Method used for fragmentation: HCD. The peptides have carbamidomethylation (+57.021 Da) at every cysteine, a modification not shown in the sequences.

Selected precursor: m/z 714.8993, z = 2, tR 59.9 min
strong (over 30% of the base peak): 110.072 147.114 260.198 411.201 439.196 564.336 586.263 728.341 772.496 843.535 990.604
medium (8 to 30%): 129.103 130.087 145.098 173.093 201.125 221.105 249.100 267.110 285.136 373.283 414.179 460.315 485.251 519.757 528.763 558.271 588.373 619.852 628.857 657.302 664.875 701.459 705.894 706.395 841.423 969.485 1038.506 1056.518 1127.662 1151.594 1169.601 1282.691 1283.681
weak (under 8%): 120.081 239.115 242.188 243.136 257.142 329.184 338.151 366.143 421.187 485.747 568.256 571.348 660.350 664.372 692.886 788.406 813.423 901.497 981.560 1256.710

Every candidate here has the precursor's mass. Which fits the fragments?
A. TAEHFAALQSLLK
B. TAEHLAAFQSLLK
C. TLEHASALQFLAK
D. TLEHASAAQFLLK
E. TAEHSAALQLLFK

Choice A (TAEHFAALQSLLK).

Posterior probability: 99%
Peak labels:
110.07	Imm-H
120.08	Imm-F
129.10	y(1)-18
130.09	y(1)-17
145.10	a(2)
147.11	y(1)
173.09	b(2)
201.13	internal-SL
239.12	internal-EH-28
242.19	y(2)-18
249.10	internal-EH-18
257.14	internal-HF-28
260.20	y(2)
267.11	internal-EH
285.14	internal-HF
329.18	internal-LQS
373.28	y(3)
411.20	a(4)
414.18	internal-EHF
421.19	b(4)-18
439.20	b(4)
460.32	y(4)
519.76	b(10)-18^2
528.76	b(10)^2
558.27	a(5)
564.34	y(10)^2
568.26	b(5)-18
571.35	y(5)-17
586.26	b(5)
588.37	y(5)
619.85	y(11)-18^2
628.86	y(11)^2
657.30	b(6)
664.37	y(12)^2
701.46	y(6)
705.89	prec-18^2
706.40	prec-18^2+i
728.34	b(7)
772.50	y(7)
841.42	b(8)
843.54	y(8)
969.49	b(9)
990.60	y(9)
1038.51	b(10)-18
1056.52	b(10)
1127.66	y(10)
1151.59	b(11)-18
1169.60	b(11)
1256.71	y(11)
1282.69	b(12)